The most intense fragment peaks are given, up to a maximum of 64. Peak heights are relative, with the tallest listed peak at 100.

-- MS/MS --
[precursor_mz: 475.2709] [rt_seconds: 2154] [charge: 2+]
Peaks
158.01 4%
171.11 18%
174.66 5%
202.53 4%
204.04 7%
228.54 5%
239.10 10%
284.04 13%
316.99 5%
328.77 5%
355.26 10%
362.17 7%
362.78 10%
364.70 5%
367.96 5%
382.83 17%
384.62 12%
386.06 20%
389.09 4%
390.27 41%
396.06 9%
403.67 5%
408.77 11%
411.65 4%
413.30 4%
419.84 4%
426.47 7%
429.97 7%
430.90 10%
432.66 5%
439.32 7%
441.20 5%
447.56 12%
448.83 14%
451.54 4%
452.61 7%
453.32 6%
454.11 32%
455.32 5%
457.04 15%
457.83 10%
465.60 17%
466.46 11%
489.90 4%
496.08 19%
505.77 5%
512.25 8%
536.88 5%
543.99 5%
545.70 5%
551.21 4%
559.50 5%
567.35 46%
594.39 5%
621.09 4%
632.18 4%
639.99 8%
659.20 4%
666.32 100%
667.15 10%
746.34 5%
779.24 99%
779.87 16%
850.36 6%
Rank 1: VAIVAGEYK
How sure: confident, 99%
Other contenders: none close
Elemental formula: C44H72N10O13; Explained intensity: 50%; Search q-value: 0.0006; Organism: Desulfovibrio falkowii; Neutral mass: 948.527 Da; Order not fixed by the main ion series: G6-E7, Y8-K9
Peak labels: 171.11 b2, 284.04 b3, 390.27 y7²⁺, 454.11 b5, 496.08 y4, 567.35 y5, 639.99 b7, 666.32 y6, 667.15 y6+i, 779.24 y7, 850.36 y8

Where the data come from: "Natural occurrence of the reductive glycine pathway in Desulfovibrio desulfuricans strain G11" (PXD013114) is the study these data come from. Material from Desulfovibrio falkowii was analysed. Conditions of this sample: strain: G11 (DSM 7057); material: cells; medium: heterotrophic (acetate/H2/CO2/sulphate); time: late exponential phase. The digest was prepared with trypsin. Fragmentation by CID; spectra measured on LTQ Orbitrap. Low-resolution MS/MS; allow 0.5 m/z on fragment masses.